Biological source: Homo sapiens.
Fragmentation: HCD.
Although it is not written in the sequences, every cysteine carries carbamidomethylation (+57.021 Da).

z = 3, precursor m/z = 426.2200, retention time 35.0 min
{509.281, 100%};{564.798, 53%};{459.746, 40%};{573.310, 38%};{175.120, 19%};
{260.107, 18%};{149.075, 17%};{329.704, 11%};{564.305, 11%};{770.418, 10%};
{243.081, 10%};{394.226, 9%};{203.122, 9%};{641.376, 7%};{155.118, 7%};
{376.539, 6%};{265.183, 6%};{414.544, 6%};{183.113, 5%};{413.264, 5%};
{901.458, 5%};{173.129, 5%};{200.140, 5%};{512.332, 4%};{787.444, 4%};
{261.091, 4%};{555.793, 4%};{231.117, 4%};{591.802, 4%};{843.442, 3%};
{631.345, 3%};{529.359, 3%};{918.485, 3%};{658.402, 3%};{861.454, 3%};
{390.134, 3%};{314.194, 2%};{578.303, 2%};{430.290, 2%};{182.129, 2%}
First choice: MQVMEEVVRR
Confidence: 0.90
Could also be: n/a
PTMs: none
Formula: C52H93N17O16S2
Precursor error: -3.6 ppm
Share of listed intensity explained: 84%
From protein: Beta-glucuronidase (GUSB, P08236)
Observed mass: 1275.638 Da
Matched peaks:
175.120,y1
203.122,int(VM-28)
231.117,int(VM)
243.081,b2-17
260.107,b2
261.091,int(ME)
265.183,y4^2
314.194,y2-17
329.704,y5^2
390.134,int(MEE)
394.226,y6^2
413.264,y3-17
430.290,y3
459.746,y7^2
509.281,y8^2
512.332,y4-17
529.359,y4
564.305,y9-18^2
564.798,y9-17^2
573.310,y9^2
641.376,y5-17
658.402,y5
770.418,y6-17
787.444,y6
901.458,y7-17
918.485,y7